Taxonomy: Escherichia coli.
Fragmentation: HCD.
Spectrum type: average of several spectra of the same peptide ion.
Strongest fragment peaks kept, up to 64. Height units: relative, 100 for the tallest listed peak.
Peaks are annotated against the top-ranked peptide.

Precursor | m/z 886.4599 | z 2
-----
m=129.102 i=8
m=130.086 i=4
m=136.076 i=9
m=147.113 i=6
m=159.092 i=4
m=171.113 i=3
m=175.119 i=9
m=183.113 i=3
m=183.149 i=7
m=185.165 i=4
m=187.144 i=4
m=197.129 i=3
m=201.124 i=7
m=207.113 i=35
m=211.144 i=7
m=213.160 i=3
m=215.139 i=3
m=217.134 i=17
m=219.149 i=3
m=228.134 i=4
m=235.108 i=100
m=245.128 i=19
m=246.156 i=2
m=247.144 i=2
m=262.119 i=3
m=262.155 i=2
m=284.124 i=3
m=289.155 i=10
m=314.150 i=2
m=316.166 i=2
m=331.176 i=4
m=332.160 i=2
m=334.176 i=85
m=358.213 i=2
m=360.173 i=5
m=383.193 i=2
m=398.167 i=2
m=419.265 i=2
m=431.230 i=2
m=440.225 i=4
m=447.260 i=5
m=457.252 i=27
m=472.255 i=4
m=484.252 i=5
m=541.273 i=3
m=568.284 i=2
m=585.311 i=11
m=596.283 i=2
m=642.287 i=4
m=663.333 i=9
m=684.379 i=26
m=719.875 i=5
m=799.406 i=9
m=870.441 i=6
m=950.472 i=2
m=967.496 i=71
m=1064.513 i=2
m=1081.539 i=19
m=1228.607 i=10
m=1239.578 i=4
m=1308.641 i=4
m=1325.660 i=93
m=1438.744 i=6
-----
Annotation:
175.119 y1+
183.149 internal LP-CO
185.165 internal VL-CO
207.113 a2+
211.144 internal LP
213.160 internal VL
217.134 internal PF-CO
219.149 internal FV-CO
228.134 internal VQ
235.108 b2+
245.128 internal PF
246.156 y2+
247.144 internal FV
262.119 internal FN
284.124 internal PAD
316.166 b3-H2O+
334.176 b3+
358.213 internal LPF
383.193 internal PADV
398.167 internal NPAD
419.265 a4+
440.225 y4-NH3+
447.260 b4+
457.252 y4+
472.255 internal LPFN
484.252 y9++
541.273 y10++
568.284 y5-NH3+
585.311 y5+
642.287 internal PFNPAD
663.333 y12++
684.379 y6+
719.875 y13++
799.406 y7+
870.441 y8+
950.472 y9-NH3+
967.496 y9+
1064.513 y10-NH3+
1081.539 y10+
1228.607 y11+
1308.641 y12-NH3+
1325.660 y12+
1438.744 y13+
Interpretation: SFVLPFNPADVQPNAR
Conf.: 0.99
PTMs: none | Calculated mass: 1770.9053 Da | Intensity explained: 88% | Order taken from the database: S1-F2, P13-N14